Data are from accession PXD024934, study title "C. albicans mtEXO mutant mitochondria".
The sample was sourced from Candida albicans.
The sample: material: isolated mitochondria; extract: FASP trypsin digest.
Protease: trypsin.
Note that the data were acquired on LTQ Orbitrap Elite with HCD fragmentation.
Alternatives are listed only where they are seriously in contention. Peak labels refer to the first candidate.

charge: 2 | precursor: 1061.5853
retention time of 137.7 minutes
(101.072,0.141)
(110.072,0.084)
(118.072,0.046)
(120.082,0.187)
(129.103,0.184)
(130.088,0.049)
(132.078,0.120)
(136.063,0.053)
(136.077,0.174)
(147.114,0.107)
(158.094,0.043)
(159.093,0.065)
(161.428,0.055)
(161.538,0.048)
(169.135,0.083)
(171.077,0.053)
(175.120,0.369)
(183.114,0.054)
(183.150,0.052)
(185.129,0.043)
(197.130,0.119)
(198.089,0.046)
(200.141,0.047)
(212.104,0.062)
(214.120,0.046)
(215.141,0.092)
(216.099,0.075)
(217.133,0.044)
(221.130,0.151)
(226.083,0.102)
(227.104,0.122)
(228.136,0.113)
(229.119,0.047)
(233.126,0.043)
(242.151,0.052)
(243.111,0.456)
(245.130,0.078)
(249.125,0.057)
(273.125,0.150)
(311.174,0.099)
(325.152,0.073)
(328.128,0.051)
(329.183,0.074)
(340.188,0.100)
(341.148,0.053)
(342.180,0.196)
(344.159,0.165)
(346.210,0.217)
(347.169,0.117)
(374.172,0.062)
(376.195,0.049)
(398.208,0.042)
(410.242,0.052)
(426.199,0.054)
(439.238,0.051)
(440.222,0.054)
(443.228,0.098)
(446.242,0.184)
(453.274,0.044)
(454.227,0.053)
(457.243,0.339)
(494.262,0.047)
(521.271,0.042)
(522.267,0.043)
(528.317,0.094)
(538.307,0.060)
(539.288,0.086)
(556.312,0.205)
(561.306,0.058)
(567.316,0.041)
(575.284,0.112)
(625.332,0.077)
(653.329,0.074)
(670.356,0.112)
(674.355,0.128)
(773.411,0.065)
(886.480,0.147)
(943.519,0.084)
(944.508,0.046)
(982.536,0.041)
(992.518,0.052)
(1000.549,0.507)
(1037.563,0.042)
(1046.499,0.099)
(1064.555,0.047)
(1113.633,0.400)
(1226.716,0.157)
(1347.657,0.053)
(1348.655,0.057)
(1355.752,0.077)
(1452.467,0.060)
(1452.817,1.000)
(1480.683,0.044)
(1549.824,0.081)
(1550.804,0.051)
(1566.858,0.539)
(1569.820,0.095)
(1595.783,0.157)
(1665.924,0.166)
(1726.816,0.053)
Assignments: 175.120 y1 +R, 347.169 y3 +GD, 446.242 y4 +V, 575.284 y5 +E, 674.355 y6 +V, 773.411 y7 +V, 943.519 y9 +GL, 1000.549 y10 +G, 1113.633 y11 +L, 1226.716 y12 +I, 1355.752 y13 +E, 1452.817 y14 +P, 1566.858 y15 +N, 1665.924 y16 +V, 215.141 b2 +LT, 329.183 b3 +N, 457.243 b4 +Q, 556.312 b5 +V, 670.356 b6 +N, 158.094 y1-NH3, 273.125 y2-NH3, 982.536 y10-H2O, 1549.824 y15-NH3, 197.130 b2-H2O, 311.174 b3-H2O, 439.238 b4-H2O, 440.222 b4-NH3, 538.307 b5-H2O, 539.288 b5-NH3, 653.329 b6-NH3, 992.518 b9-NH3, 528.317 a5, 198.089 int(TN-H2O), 200.141 int(QV-CO), 212.104 int(NP), 214.120 int(VN), 216.099 int(TN), 227.104 int(PE), 228.136 int(QV), 229.119 int(VE), 243.111 int(NQ), 340.188 int(PEI), 341.148 int(NPE), 342.180 int(NQV), 344.159 int(TNQ), 443.228 int(TNQV), 453.274 int(PEIL), 567.316 int(PEILGG), 101.072 immonium Q
Leading candidate: LTNQVNPEILGGLVVEVGDR (99%)
Molecular formula: C92H156N26O31; Explained intensity: 66%; Bonds covered: 16 of 19; Protein's organism: Candida albicans; Precursor neutral mass: 2121.156 Da